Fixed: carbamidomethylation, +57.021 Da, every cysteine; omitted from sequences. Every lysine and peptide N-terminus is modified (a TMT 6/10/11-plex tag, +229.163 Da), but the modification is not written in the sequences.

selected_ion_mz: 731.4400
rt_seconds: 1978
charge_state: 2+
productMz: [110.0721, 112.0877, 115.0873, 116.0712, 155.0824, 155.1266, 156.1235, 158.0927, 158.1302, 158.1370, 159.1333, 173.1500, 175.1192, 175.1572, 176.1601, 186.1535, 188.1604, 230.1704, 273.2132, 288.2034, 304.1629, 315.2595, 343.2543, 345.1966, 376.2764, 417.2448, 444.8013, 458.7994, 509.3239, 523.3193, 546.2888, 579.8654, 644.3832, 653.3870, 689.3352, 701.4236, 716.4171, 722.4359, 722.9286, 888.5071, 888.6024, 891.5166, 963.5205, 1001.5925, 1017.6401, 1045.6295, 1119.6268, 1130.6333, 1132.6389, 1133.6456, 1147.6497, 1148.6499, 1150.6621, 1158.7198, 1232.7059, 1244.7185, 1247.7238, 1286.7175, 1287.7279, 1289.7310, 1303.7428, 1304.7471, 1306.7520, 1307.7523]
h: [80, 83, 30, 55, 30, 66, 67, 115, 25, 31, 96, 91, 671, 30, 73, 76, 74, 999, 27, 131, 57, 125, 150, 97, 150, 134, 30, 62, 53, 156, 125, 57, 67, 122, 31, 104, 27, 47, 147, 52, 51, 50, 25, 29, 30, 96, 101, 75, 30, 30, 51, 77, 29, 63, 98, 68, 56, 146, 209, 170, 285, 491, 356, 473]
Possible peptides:
#1 LSKEEIER 0.98
Bond coverage: 5 of 7
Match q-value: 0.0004
Precursor neutral mass: 1460.865 Da
Explained peaks: {"112.0877": "immonium R-NH3", "158.0927": "y1-NH3", "175.1192": "y1", "230.1704": "tag ion", "304.1629": "y2", "315.2595": "a1", "343.2543": "b1", "417.2448": "y3", "458.7994": "b4++", "523.3193": "b5++", "546.2888": "y4", "579.8654": "b6++", "644.3832": "b7++", "722.4359": "precursor-H2O++", "722.9286": "precursor-NH3++", "1017.6401": "a5", "1045.6295": "b5", "1119.6268": "y7", "1158.7198": "b6"}

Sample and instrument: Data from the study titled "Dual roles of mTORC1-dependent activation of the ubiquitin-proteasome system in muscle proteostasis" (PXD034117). Sample origin: Mus musculus. The sample: material: skeletal muscle. The peptides come from proteins digested with trypsin. The mass spectrometer was Q Exactive HF.